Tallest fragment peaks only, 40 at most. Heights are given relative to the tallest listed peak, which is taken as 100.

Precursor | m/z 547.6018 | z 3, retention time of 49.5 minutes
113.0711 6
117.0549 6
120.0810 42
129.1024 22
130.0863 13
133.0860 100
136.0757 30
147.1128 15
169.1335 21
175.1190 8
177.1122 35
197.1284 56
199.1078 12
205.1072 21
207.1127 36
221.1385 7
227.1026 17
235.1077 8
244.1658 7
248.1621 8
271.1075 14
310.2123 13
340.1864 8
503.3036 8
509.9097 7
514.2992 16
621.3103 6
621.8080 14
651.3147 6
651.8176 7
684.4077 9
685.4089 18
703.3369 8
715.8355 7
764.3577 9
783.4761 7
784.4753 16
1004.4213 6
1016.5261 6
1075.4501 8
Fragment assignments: y1 147.1128, y2 248.1621, y9 1004.4213, y10 1075.4501, y12^2+ 651.3147, y13^2+ 715.8355, y14^2+ 764.3577, y14^3+ 509.9097, b3 340.1864, y1-H2O 129.1024, y1-NH3 130.0863, y12^2+ isotope 651.8176
Assignment: IPELLASGMVDNMTK with a sodium ion in place of a proton (+21.982 Da); the site is not settled
Reliability: about even
Observed mass: 1639.784 Da

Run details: Origin (species): Homo sapiens. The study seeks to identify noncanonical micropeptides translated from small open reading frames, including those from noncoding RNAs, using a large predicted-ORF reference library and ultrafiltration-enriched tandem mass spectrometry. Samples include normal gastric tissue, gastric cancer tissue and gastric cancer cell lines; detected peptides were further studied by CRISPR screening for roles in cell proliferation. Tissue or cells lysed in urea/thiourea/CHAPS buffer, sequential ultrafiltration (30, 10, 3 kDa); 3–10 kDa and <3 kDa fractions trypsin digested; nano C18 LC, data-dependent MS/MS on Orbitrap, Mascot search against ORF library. The sample: extract: 3-10 kDa ultrafiltration fraction. Digestion: trypsin. The peptide ions were fragmented by HCD; the mass spectrometer was Orbitrap Fusion Lumos.